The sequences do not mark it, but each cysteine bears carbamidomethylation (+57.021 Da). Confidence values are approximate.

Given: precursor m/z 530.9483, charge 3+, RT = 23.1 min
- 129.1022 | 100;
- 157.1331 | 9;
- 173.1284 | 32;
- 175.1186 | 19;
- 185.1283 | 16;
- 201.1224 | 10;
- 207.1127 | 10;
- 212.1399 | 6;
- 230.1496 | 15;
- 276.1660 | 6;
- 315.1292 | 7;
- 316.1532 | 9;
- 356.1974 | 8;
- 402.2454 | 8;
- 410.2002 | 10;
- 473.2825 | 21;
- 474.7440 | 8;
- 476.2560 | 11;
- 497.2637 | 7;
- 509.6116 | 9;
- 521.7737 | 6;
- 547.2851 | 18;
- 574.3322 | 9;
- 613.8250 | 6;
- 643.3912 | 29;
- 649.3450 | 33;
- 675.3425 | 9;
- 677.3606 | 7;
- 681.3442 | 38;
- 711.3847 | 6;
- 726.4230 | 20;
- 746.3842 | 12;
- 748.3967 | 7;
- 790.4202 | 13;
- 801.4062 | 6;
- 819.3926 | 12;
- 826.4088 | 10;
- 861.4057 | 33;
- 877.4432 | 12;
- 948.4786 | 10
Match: TKADQEKM[Oxidation]GLALNR - very likely
Formula: C65H115N21O23S | Theoretical neutral mass: 1589.8195 Da | Matched intensity: 38% | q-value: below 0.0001 | Precursor neutral mass: 1589.823 Da | Order not fixed by the main ion series: A3-K7, G9-L10, L12-N13
Fragment annotation:
- 129.1022 | 100 <unknown>;
- 157.1331 | 9 <unknown>;
- 173.1284 | 32 <unknown>;
- 175.1186 | 19 <y1>;
- 185.1283 | 16 <unknown>;
- 201.1224 | 10 <unknown>;
- 207.1127 | 10 <unknown>;
- 212.1399 | 6 <b2-H2O>;
- 230.1496 | 15 <b2>;
- 276.1660 | 6 <unknown>;
- 315.1292 | 7 <int ADQ>;
- 316.1532 | 9 <unknown>;
- 356.1974 | 8 <unknown>;
- 402.2454 | 8 <y3>;
- 410.2002 | 10 <unknown>;
- 473.2825 | 21 <y4>;
- 474.7440 | 8 <unknown>;
- 476.2560 | 11 <unknown>;
- 497.2637 | 7 <y13^3>;
- 509.6116 | 9 <parent-CH4SO^3>;
- 521.7737 | 6 <unknown>;
- 547.2851 | 18 <unknown>;
- 574.3322 | 9 <unknown>;
- 613.8250 | 6 <unknown>;
- 643.3912 | 29 <y6>;
- 649.3450 | 33 <y12-CH4SO^2>;
- 675.3425 | 9 <unknown>;
- 677.3606 | 7 <unknown>;
- 681.3442 | 38 <y12^2>;
- 711.3847 | 6 <unknown>;
- 726.4230 | 20 <y7-CH4SO>;
- 746.3842 | 12 <unknown>;
- 748.3967 | 7 <unknown>;
- 790.4202 | 13 <y7>;
- 801.4062 | 6 <b7>;
- 819.3926 | 12 <unknown>;
- 826.4088 | 10 <unknown>;
- 861.4057 | 33 <unknown>;
- 877.4432 | 12 <unknown>;
- 948.4786 | 10 <unknown>
Probably co-isolated: IAEAMDKVGK [z=2] - 185.1283 is b2, 677.3606 is y6, 748.3967 is y7, 877.4432 is y8, 948.4786 is y9

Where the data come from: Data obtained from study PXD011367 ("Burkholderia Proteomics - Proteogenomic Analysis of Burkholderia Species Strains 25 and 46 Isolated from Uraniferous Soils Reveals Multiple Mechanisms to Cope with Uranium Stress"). Organism: Burkholderia sp. H5.7(2011). Conditions of this sample: strain: SRS-46; genome: SAMN08567954; material: cells; treatment: uranyl nitrate; dose: 1000 µM uranium; time: 1 day; medium: 4 M medium with 0.04% yeast extract. Proteolysis was carried out with trypsin. Spectra from Q Exactive.